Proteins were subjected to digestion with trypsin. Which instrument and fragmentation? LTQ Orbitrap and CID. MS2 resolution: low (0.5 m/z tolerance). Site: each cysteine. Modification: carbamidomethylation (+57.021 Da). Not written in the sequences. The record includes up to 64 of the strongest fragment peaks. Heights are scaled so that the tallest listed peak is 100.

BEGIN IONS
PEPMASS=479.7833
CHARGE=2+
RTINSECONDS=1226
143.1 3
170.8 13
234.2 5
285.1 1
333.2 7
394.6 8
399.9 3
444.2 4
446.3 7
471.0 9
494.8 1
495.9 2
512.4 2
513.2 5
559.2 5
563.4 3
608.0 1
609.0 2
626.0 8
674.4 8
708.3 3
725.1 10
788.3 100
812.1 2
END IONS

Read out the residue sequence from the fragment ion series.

The neutral mass of the precursor (m/z 479.7833, 2+) is 957.552 Da.

y series from the C-terminal end, starting value H2O + H+ (19.018):
y2 234.2: +215.2 = a gap that fits K/Q + S, or N + T (order open)
y3 333.2: +99.0 = V
y4 446.3: +113.1 = L/I
y5 559.2: +112.9 = L/I
y6 674.4: +115.2 = D
y7 788.3: +113.9 = N
End of the y ladder to MH+: 170.3 = a gap that fits A + V, or G + L/I (order open)

b-ion series, N-terminus onward, starting at 1.007 (a proton):
b2 170.8: +169.8 = a gap that fits A + V, or G + L/I (order open)
b4 399.9: +229.1 = a gap that fits D + N, or K/Q + T (order open)
b5 513.2: +113.3 = L/I
b6 626.0: +112.8 = L/I
b7 725.1: +99.1 = V
b8 812.1: +87.0 = S
From the final b ion to the whole peptide (MH+ minus water): 128.4 = K/Q

The steps fix <gap 169.8>NDLLVS(K/Q), where a mass stands for residues that they leave open. Each L may be isoleucine.

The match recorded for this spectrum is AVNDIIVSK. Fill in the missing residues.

- AV: calculated 170.106, observed 169.8
The peptide's calculated mass is 957.549 Da.

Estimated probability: 99%
Labelled peaks:
- 788.3: y_7
- 170.8: b_2
- 725.1: b_7
- 674.4: y_6
- 626.0: b_6
- 394.6: y_7(2+)
- 446.3: y_4
- 333.2: y_3
- 234.2: y_2
- 513.2: b_5
- 559.2: y_5
- 444.2: y_8(2+)
- 708.3: b_7-NH3
- 143.1: a_2
- 399.9: b_4
- 812.1: b_8